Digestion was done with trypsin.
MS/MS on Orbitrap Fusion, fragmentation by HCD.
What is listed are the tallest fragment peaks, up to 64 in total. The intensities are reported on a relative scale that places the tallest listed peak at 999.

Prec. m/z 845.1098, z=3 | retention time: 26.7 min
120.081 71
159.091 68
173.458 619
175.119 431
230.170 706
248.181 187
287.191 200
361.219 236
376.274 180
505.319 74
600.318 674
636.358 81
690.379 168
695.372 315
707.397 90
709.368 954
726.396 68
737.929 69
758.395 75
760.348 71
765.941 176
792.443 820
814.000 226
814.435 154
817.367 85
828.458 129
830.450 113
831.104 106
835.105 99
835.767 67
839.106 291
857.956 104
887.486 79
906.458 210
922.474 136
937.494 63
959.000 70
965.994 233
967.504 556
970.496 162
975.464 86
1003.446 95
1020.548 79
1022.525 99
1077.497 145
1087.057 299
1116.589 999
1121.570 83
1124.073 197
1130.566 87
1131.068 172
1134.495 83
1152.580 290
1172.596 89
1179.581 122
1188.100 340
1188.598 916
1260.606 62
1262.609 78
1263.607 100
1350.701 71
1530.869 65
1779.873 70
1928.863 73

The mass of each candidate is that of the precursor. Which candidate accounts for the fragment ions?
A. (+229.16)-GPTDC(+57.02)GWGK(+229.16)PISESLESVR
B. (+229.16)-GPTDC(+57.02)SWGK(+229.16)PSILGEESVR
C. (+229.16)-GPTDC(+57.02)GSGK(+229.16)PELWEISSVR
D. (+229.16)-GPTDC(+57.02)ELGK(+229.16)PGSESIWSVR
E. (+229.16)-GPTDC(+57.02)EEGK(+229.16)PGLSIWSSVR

Select A ((+229.16)-GPTDC(+57.02)GWGK(+229.16)PISESLESVR). b and y ions matched: 23 for A, 11 for B, 13 for C, 11 for D and 10 for E.

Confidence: 0.99
Peak assignments:
159.091: immonium W
175.119: y1
230.170: whole tag
287.191: b1
361.219: y3
600.318: b4
690.379: y6
709.368: b9(2+)
760.348: b5
765.941: y12(2+)
814.435: b11(2+)
817.367: b6
839.106: parent-H2O(3+)
857.956: b12(2+)
887.486: y14(2+)
906.458: y8
922.474: b13(2+)
959.000: y15-NH3(2+)
965.994: b14(2+)
967.504: y15(2+)
1003.446: b7
1022.525: b15(2+)
1087.057: b16(2+)
1116.589: y10
1121.570: b17-H2O(2+)
1124.073: y18(2+)
1130.566: b17(2+)
1131.068: b17(2+) isotope
1530.869: y12